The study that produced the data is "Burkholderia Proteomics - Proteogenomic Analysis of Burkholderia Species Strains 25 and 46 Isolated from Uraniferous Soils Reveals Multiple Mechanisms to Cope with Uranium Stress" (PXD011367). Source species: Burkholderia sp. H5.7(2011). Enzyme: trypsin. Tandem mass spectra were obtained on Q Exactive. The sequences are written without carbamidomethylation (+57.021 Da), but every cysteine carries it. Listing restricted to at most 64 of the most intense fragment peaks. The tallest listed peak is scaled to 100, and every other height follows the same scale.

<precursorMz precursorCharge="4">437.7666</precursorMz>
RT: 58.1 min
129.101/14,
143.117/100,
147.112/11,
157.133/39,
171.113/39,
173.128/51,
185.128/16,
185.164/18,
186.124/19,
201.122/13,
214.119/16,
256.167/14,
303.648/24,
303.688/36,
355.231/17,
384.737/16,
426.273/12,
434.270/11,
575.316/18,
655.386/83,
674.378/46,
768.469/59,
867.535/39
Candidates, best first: {"AVLAALENVVLGSVHKK": "99%"}
Monoisotopic mass: 1747.0356 Da | Precursor mass error: +1.0 ppm | Share of listed intensity explained: 71% | Bond coverage: 8 of 16 | Order not fixed by the main ion series: A1-V2, L3-A4, L6-V9, G12-S13, V14-K16
Fragment assignments: 129.10 y1-H2O, 143.12 a2, 147.11 y1, 157.13 internal-LA-CO, 171.11 b2, 185.13 internal-LA, 186.12 internal-NV-CO, 214.12 internal-NV, 256.17 y4²⁺, 355.23 b4, 384.74 y7²⁺, 426.27 b5, 434.27 y8²⁺, 655.39 y6, 768.47 y7, 867.54 y8